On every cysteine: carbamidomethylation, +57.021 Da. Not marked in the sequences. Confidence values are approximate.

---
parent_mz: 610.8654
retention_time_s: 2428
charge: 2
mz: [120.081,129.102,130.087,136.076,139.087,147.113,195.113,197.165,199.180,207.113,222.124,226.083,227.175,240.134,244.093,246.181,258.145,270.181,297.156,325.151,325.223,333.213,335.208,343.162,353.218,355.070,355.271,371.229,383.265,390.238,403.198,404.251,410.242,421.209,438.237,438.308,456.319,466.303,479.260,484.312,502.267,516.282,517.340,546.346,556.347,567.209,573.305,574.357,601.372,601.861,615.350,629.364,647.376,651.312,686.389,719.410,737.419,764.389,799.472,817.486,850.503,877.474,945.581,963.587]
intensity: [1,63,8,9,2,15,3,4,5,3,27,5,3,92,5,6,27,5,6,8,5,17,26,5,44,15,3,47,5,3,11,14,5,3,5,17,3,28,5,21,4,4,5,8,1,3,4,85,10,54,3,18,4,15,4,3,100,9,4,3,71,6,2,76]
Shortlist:
1. EKLLYGLASVK, probability 99%
PTMs: none | Calculated monoisotopic mass: 1219.7176 Da | Matched intensity: 79% | Bond coverage: 10 of 10 | Source protein: Glutamyl aminopeptidase (ENPEP, Q07075) | Position in protein: 817-827 | Precursor neutral mass: 1219.716 Da | Stretches of unproven order: none
Peak labels:
- 147.113: y1 +K
- 246.181: y2 +V
- 333.213: y3 +S
- 404.251: y4 +A
- 517.340: y5 +L
- 574.357: y6 +G
- 737.419: y7 +Y
- 850.503: y8 +L
- 963.587: y9 +L
- 546.346: y10++ +K
- 258.145: b2 +EK
- 371.229: b3 +L
- 484.312: b4 +L
- 647.376: b5 +Y
- 817.486: b7 +GL
- 129.102: y1-H2O
- 130.087: y1-NH3
- 556.347: y6-H2O
- 719.410: y7-H2O
- 945.581: y9-H2O
- 240.134: b2-H2O
- 353.218: b3-H2O
- 466.303: b4-H2O
- 629.364: b5-H2O
- 686.389: b6-H2O
- 799.472: b7-H2O
- 456.319: a4
- 601.861: prec-H2O++
- 199.180: internal-LL-CO
- 227.175: internal-LL
- 355.271: internal-KLL
- 390.238: internal-LLY
- 136.076: immonium Y

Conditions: Sample origin: Homo sapiens. Digestion: trypsin. For these spectra the fragmentation method was HCD.